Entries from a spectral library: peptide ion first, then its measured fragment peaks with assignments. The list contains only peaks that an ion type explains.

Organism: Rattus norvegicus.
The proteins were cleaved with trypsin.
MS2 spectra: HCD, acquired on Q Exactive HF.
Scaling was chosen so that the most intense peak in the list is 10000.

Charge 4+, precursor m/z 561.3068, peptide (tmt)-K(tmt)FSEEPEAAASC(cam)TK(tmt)
(102.056 491) = imm. E
(120.081 564) = imm. F
(133.043 1334) = imm. C(cam)
(230.171 3835) = cleaved tag
(298.140 560) = internal PEA
(310.176 604) = y3-H2O^2
(319.181 1228) = y3^2
(367.752 545) = b2^2
(376.276 10000) = y1
(475.789 1624) = b4^2
(477.324 6609) = y2
(540.312 5316) = b5^2
(587.434 489) = b1
(588.839 977) = b6^2
(637.356 3307) = y3
(653.362 9763) = b7^2
(679.878 502) = b8-H2O^2
(688.878 9418) = b8^2
(724.393 8292) = y4
(759.915 1446) = b10^2
(794.428 644) = b11-H2O^2
(795.427 1106) = y5
(1079.612 617) = b5
Probability correct: 99%

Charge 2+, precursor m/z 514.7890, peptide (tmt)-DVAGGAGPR
(112.087 2362) = imm. R-NH3
(175.119 8747) = y1
(230.170 5124) = cleaved tag
(255.147 8928) = y2-NH3
(312.166 5829) = y3-NH3
(345.196 7675) = b1
(416.270 1939) = a2
(444.268 2782) = b2
(585.317 2723) = y7
(629.349 4534) = b5
(684.383 10000) = y8
(700.386 5709) = b6
(757.414 8438) = b7
Probability correct: 99%